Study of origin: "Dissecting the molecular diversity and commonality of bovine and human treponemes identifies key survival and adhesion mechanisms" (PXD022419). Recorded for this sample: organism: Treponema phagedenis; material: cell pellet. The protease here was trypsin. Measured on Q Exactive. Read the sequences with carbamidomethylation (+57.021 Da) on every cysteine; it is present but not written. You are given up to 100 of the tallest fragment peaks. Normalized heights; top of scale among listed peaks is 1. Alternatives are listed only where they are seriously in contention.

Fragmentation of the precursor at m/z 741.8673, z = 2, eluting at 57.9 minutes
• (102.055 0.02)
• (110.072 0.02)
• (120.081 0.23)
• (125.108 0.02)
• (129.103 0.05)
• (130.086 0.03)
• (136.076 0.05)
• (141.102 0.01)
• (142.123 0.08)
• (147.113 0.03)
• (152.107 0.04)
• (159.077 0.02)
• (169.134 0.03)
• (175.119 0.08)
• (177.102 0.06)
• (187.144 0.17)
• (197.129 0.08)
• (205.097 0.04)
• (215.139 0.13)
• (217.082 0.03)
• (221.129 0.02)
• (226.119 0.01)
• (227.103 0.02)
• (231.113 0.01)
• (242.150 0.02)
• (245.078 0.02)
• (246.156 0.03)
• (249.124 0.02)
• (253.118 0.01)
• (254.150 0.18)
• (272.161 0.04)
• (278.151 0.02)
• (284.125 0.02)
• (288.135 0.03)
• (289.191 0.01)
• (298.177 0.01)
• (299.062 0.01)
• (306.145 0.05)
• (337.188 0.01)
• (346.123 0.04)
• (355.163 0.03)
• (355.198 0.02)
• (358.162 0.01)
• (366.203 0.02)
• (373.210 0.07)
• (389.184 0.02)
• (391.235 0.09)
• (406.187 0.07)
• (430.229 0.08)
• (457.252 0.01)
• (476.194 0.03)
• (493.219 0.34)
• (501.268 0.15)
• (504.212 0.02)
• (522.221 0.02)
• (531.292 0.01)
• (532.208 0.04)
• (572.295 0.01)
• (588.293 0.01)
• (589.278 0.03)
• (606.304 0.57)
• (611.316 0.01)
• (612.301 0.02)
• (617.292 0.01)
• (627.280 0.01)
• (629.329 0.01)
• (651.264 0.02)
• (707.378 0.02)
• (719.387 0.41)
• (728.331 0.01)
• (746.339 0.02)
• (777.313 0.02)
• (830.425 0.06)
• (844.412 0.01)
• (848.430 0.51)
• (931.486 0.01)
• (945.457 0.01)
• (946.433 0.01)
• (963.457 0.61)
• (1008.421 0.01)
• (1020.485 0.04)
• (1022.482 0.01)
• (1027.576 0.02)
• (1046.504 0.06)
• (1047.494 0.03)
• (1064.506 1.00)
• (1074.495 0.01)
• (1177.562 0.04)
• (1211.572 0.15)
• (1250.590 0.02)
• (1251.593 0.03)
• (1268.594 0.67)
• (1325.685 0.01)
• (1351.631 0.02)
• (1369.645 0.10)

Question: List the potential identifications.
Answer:
  LTGFTDEILSCAR	99%

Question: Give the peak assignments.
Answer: y9+ at 1064.506 | y11+ at 1268.594 | y8+ at 963.457 | y5+ at 606.304 | y7+ at 848.430 | y6+ at 719.387 | y4+ at 493.219 | immonium F at 120.081 | b3-H2O+ at 254.150 | a2+ at 187.144 | y10+ at 1211.572 | b2+ at 215.139 | y12+ at 1369.645 | b2-H2O+ at 197.129 | y1+ at 175.119 | y3+ at 406.187 | internal GF-CO at 177.102 | y9-H2O+ at 1046.504 | y7-H2O+ at 830.425 | internal TGF at 306.145 | internal GF at 205.097 | internal TDE at 346.123 | b3+ at 272.161 | y2+ at 246.156 | internal TGF-H2O at 288.135 | internal TD at 217.082 | y4-NH3+ at 476.194 | y5-NH3+ at 589.278 | y11-H2O+ 13C at 1251.593 | b7-H2O+ at 746.339 | internal DE at 245.078 | y11-H2O+ at 1250.590 | internal TG at 159.077 | immonium E at 102.055 | y12-H2O+ at 1351.631 | internal FT at 249.124 | internal FT-CO at 221.129 | internal FT-H2O at 231.113 | b6-H2O+ at 617.292 | internal DEI at 358.162 | y5-H2O+ at 588.293 | y8-NH3+ at 946.433

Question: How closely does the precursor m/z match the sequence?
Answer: Calculated m/z: 741.8665; error: +1.1 ppm.

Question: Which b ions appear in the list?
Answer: b2 and b3.

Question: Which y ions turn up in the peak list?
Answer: y1, y2, y3, y4, y5, y6, y7, y8, y9, y10, y11 and y12.